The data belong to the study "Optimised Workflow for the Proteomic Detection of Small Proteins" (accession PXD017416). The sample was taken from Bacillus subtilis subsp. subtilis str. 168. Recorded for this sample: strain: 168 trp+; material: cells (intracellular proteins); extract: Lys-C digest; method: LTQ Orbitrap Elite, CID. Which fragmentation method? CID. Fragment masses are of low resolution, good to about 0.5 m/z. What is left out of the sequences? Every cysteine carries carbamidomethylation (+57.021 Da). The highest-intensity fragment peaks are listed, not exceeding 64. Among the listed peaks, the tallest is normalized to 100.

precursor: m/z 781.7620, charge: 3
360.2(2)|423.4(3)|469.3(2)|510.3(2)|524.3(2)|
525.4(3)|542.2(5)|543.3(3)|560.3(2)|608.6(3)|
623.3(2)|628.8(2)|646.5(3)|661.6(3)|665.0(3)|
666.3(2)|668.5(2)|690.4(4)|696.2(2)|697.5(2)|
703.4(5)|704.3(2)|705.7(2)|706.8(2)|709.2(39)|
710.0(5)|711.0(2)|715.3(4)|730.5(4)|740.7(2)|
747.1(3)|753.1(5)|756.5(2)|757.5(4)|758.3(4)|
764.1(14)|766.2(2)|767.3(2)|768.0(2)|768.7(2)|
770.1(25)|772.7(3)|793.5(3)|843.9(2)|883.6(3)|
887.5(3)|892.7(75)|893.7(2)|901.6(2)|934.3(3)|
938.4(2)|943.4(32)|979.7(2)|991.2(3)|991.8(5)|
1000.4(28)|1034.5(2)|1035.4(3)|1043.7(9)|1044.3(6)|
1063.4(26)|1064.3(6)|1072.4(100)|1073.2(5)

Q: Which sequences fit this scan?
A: SLGSNTPINMIRATLQGLSELK
Chance of being right: 99%
Competing matches: none

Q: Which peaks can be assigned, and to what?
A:
887.5,y8
665.0,y12^2+
730.5,y13^2+
892.7,y16^2+
943.4,y17^2+
1000.4,y18^2+
1043.7,y19^2+
1072.4,y20^2+
756.5,y7-18
709.2,y20-18^3+
542.2,b6-18
1063.4,y20-18^2+ or y20-17^2+

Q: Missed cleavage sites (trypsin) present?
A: Missed cleavage count: 1; located after R12.